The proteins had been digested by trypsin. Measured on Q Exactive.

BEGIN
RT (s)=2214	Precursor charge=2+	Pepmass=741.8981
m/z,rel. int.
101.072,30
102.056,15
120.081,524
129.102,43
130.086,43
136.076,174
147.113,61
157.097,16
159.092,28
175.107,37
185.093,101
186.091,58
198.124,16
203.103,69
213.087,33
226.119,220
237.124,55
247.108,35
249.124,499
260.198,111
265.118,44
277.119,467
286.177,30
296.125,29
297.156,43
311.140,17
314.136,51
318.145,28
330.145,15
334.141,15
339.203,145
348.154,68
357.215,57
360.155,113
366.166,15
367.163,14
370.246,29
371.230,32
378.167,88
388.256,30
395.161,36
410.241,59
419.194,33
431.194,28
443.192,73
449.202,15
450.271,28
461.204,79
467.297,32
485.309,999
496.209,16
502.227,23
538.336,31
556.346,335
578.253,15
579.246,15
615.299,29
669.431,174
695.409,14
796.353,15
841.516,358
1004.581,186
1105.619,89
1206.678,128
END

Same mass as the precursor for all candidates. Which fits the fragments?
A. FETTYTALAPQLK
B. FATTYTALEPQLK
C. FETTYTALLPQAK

Result: A, FETTYTALAPQLK. For the b and y ions, the match counts are 12 for A, 5 for B and 9 for C.

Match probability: 99%
Fragment ions: {"y4": 485.31, "imm(F)": 120.08, "a2": 249.12, "b2": 277.12, "y8": 841.52, "y5": 556.35, "PQ internal": 226.12, "y9": 1004.58, "imm(Y)": 136.08, "y6": 669.43, "PQL internal": 339.20, "y11": 1206.68, "b3-H2O": 360.16, "y2": 260.20, "TT-H2O internal": 185.09, "y10": 1105.62, "b3": 378.17, "b4-H2O": 461.20, "TT internal": 203.10, "TTY-H2O internal": 348.15, "y1": 147.11, "LAPQ internal": 410.24, "TALA internal": 357.22, "TY-CO internal": 237.12, "TY internal": 265.12, "y1-NH3": 130.09, "APQ internal": 297.16, "y1-H2O": 129.10, "TT-CO internal": 175.11, "TY-H2O internal": 247.11, "y3-NH3": 371.23, "y4-H2O": 467.30, "TAL internal": 286.18, "y3": 388.26, "imm(Q)": 101.07, "y3-H2O": 370.25, "PQ-CO internal": 198.12, "imm(E)": 102.06, "b7-H2O": 796.35, "TTY internal": 366.17}